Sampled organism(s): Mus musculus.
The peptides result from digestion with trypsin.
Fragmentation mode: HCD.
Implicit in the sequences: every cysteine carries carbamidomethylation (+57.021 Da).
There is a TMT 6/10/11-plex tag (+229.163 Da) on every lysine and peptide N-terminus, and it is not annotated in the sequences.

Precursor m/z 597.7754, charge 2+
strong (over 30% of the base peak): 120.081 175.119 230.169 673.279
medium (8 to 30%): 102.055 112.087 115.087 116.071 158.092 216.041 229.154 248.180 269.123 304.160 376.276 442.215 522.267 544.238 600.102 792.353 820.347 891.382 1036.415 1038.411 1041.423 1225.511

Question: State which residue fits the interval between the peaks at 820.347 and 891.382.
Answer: The observed gap, 71.035, agrees with the residue mass of alanine (A), 71.037.

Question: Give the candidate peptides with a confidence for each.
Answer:
* AY(ph)EFAER 99%

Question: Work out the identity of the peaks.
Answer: 102.055 -> imm E, 112.087 -> imm R-17, 120.081 -> imm F, 158.092 -> y(1)-17, 175.119 -> y(1), 216.041 -> imm Y(ph), 230.169 -> cleaved tag, 304.160 -> y(2), 522.267 -> y(4), 544.238 -> b(2), 673.279 -> b(3), 792.353 -> a(4), 820.347 -> b(4), 891.382 -> b(5)

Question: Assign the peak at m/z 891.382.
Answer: Peak m/z 891.382 -> b(5): the first 5 residues (AYEFA), charge 1+.